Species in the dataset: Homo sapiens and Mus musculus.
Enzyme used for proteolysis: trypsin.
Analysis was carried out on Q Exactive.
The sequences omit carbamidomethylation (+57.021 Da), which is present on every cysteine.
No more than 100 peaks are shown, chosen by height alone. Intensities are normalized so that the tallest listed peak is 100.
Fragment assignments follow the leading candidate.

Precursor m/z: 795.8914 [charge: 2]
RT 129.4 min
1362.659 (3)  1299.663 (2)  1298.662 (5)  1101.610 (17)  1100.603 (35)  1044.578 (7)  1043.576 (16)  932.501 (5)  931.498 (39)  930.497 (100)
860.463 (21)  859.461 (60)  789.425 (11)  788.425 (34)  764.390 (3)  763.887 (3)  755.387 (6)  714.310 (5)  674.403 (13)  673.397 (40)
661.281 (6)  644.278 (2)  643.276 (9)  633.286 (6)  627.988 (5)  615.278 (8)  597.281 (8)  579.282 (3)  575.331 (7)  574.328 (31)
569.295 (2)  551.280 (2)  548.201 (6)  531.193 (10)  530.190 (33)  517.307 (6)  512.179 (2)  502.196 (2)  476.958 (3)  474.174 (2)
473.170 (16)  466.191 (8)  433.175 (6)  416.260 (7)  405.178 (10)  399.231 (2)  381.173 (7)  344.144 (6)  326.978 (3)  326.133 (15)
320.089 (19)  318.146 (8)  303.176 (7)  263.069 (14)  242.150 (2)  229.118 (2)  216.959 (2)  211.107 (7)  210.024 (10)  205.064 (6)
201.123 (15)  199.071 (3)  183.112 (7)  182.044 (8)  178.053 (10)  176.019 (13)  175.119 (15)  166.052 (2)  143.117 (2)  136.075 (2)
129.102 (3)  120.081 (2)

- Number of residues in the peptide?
  15 residues.

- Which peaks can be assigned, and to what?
  y1 +R = 175.119, y2 +Q = 303.176, y3 +L = 416.260, y4 +T = 517.307, y5 +G = 574.328, y6 +V = 673.397, y7 +D = 788.425, y8 +A = 859.461, y9 +A = 930.497, y10 +L = 1043.576, y11 +G = 1100.603, y13 +DM(+15.99) = 1362.659, b2 +EV = 229.118, b3 +D = 344.144, b5 +M(+15.99)G = 548.201, b6 +L = 661.281, y3-NH3 = 399.231, y13-CH4SO = 1298.662, b2-H2O = 211.107, b3-H2O = 326.133, b4-H2O = 473.170, b5-H2O = 530.190, b6-H2O = 643.276, b7-H2O = 714.310, a2 = 201.123, a6 = 633.286, p-CH4SO^2 = 763.887, int M(+15.99)G = 205.064, int LQ = 242.150, int DM(+15.99) = 263.069, int M(+15.99)GL = 318.146, int DM(+15.99)G = 320.089, int DM(+15.99)GL = 433.175, b4-H2O 13C = 474.174, b5-H2O 13C = 531.193, y5 13C = 575.331, b6-H2O 13C = 644.278, y6 13C = 674.403, p-CH4SO^2 13C = 764.390, y7 13C = 789.425, y8 13C = 860.463, y9 13C = 931.498, y9 13C2 = 932.501, y10 13C = 1044.578, y11 13C = 1101.610, y13-CH4SO 13C = 1299.663

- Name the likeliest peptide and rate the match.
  {"EVDM(+15.99)GLAADVGTLQR": "99%"}

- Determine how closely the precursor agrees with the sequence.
  The error is -2.3 ppm, given a calculated m/z of 795.8932.

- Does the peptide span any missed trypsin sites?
  No missed sites.

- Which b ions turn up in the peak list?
  b2, b3, b5 and b6.